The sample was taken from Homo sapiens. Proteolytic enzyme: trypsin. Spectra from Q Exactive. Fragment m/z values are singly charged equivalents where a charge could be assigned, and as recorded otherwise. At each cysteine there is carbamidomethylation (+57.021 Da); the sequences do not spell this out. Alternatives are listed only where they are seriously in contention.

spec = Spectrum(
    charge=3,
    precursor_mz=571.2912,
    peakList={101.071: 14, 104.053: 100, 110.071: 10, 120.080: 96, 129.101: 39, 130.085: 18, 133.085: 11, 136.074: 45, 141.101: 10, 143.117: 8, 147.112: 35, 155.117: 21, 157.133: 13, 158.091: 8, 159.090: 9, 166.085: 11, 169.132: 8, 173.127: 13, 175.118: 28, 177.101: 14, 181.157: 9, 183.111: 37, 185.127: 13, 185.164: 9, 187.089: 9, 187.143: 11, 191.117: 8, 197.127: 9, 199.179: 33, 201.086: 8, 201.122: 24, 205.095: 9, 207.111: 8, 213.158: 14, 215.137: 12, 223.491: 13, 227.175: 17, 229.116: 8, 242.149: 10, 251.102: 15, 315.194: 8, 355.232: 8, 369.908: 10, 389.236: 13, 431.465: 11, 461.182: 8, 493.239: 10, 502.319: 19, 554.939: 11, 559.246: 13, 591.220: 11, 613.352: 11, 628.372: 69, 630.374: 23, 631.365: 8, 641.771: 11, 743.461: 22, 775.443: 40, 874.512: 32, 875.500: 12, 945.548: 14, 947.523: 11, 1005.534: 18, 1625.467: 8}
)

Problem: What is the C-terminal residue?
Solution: K = lysine.

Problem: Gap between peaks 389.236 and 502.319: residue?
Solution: The difference is 113.083, which corresponds to leucine or isoleucine (L/I), residue mass 113.084.

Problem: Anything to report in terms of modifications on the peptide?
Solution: Modifications to report: none.

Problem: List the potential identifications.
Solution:
#1 MNAFSGVMMLQLLEK: 99%

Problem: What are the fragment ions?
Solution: 147.112 (y1) | 389.236 (y3) | 502.319 (y4) | 630.374 (y5) | 743.461 (y6) | 1005.534 (y8) | 129.101 (y1-H2O) | 130.085 (y1-NH3) | 613.352 (y5-NH3) | 591.220 (b6-NH3) | 355.232 (internal LQL) | 101.071 (Imm-Q) | 104.053 (Imm-M) | 120.080 (Imm-F)

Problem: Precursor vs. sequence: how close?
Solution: theoretical_mz=571.2908; error=+0.6 ppm.